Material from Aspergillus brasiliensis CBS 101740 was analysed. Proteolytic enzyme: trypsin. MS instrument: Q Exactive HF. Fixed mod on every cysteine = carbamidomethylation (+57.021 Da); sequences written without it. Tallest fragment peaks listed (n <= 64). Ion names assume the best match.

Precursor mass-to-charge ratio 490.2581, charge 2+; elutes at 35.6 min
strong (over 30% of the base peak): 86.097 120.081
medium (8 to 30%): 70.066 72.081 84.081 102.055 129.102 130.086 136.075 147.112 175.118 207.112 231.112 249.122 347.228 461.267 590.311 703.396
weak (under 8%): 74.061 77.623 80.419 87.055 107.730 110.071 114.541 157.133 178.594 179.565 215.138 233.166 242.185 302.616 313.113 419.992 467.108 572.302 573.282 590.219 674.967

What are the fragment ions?
y1 (147.112), y3 (347.228), y4 (461.267), y5 (590.311), y6 (703.396), y1-H2O (129.102), y1-NH3 (130.086), y2-H2O (242.185), y5-H2O (572.302), y5-NH3 (573.282), a1 (102.055), a2 (249.122), imm K-NH3 (84.081), imm L/I (86.097), imm N (87.055), imm F (120.081)

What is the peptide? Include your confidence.
1) EFIENSLK	99%

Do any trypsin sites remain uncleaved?
No missed cleavages.

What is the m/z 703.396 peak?
m/z 703.396, ion y6, the last 6 residues (IENSLK), charge 1+.

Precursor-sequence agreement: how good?
Against the calculated m/z of 490.2584, the error is -0.6 ppm.